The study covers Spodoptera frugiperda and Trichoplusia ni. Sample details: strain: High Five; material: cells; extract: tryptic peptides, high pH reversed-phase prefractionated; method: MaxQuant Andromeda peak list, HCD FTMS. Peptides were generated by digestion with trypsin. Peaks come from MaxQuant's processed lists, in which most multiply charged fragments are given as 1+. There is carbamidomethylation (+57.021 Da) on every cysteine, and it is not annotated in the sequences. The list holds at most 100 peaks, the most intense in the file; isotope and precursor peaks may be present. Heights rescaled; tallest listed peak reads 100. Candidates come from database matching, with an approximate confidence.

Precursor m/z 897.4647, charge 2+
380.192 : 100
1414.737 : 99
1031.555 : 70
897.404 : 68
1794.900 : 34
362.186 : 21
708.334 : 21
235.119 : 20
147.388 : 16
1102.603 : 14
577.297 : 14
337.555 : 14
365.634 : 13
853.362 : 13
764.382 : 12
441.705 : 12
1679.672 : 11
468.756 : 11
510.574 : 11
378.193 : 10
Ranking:
* ELHPTNAPLIMAQSGSK (90%)
PTMs: none | Explained intensity: 61% | Backbone bonds with an ion: 5 of 16 | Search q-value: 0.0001 | Observed mass: 1792.915 Da
Marked peaks: 235.119 (internal HP), 362.186 (b(3)-H2O), 378.193 (y(4)), 380.192 (b(3)), 577.297 (y(6)), 708.334 (y(7)), 1031.555 (y(10)), 1414.737 (y(14))